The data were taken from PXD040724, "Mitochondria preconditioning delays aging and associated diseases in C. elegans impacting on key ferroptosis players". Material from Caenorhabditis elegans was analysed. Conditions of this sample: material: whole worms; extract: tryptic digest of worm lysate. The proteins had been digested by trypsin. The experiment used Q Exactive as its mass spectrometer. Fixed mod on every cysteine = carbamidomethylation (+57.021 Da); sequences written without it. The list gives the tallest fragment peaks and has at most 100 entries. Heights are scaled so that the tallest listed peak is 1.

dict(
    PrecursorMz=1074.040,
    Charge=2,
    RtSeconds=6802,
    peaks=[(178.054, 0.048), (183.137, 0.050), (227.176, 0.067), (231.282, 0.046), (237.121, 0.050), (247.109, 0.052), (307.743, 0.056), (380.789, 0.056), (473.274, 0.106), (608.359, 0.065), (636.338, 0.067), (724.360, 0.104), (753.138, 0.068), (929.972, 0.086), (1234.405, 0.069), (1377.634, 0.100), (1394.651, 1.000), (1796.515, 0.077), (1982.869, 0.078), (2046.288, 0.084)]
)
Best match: LLYTYVPSENSGVTFGANSK
Match probability: 60%
Other candidates: something unlisted (40%)
Marked peaks: 227.176 = b(2); 473.274 = b(4)-H2O; 636.338 = b(5)-H2O; 724.360 = y(7); 1377.634 = y(14)-NH3; 1394.651 = y(14)